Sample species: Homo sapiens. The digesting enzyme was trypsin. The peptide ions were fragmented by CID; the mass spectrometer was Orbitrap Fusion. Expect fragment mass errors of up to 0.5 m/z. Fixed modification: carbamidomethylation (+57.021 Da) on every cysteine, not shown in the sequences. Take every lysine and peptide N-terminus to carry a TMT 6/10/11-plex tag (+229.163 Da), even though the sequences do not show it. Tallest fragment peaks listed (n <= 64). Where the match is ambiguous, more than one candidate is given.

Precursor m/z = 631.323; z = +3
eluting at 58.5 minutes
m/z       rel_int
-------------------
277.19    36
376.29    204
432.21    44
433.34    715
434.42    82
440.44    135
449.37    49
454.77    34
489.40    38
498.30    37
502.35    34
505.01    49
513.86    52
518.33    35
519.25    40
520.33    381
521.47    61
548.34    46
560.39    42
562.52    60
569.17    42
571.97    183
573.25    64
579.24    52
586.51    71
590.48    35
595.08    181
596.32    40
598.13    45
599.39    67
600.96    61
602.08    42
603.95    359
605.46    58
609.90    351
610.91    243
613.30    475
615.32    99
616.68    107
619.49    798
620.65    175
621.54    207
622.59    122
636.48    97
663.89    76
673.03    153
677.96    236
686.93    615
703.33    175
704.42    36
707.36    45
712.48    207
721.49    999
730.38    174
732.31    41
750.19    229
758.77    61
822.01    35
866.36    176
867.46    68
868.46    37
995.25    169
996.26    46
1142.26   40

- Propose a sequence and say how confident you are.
  LQTMYEM[Oxidation]ETSGK
Certainty: 99%

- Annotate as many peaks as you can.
  376.29 = y(1) | 433.34 = y(2) | 434.42 = y(2) M+1 | 440.44 = y(6)-H2O(2+) | 449.37 = y(6)(2+) | 498.30 = b(6)(2+) | 502.35 = y(3)-H2O | 513.86 = y(7)(2+) | 520.33 = y(3) | 521.47 = y(3) M+1 | 571.97 = b(7)(2+) | 595.08 = y(8)(2+) | 621.54 = y(4) | 636.48 = b(8)(2+) | 677.96 = b(9)-H2O(2+) | 686.93 = b(9)(2+) | 703.33 = b(4) | 704.42 = b(4) M+1 | 721.49 = b(10)-H2O(2+) | 730.38 = b(10)(2+) | 732.31 = y(5)-H2O | 758.77 = b(11)(2+) | 866.36 = b(5) | 867.46 = b(5) M+1 | 995.25 = b(6) | 996.26 = b(6) M+1